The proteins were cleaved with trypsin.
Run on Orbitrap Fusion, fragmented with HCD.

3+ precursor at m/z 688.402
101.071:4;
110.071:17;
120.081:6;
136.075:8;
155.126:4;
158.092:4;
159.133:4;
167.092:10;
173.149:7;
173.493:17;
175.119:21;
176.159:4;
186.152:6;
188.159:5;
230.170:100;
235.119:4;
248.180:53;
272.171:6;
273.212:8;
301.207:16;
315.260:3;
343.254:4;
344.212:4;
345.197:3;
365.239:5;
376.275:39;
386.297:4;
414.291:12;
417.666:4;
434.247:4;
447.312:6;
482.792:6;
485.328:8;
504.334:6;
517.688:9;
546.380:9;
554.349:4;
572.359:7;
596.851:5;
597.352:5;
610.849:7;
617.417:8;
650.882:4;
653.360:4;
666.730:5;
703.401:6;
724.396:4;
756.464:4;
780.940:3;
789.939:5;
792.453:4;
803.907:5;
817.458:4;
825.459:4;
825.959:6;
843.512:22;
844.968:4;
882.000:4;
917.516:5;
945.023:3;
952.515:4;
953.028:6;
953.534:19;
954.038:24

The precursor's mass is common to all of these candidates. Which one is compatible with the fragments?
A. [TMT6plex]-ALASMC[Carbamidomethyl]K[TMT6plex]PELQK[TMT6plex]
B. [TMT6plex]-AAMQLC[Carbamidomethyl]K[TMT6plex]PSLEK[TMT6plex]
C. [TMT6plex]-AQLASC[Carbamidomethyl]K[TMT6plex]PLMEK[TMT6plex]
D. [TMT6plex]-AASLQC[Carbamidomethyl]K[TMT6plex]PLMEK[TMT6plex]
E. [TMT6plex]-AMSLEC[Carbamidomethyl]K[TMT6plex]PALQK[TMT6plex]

The answer is A.

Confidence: 99%
Assigned peaks:
- 101.07: Imm-Q
- 230.17: intact tag
- 273.21: a(1)
- 301.21: b(1)
- 376.28: y(1)
- 386.30: a(2)
- 414.29: b(2)
- 485.33: b(3)
- 504.33: y(2)
- 554.35: b(4)-H2O
- 572.36: b(4)
- 610.85: b(7)++
- 617.42: y(3)
- 703.40: b(5)
- 780.94: y(9)-H2O++
- 789.94: y(9)++
- 825.46: y(10)++
- 825.96: y(10)++ isotope
- 843.51: y(5)
- 882.00: y(11)++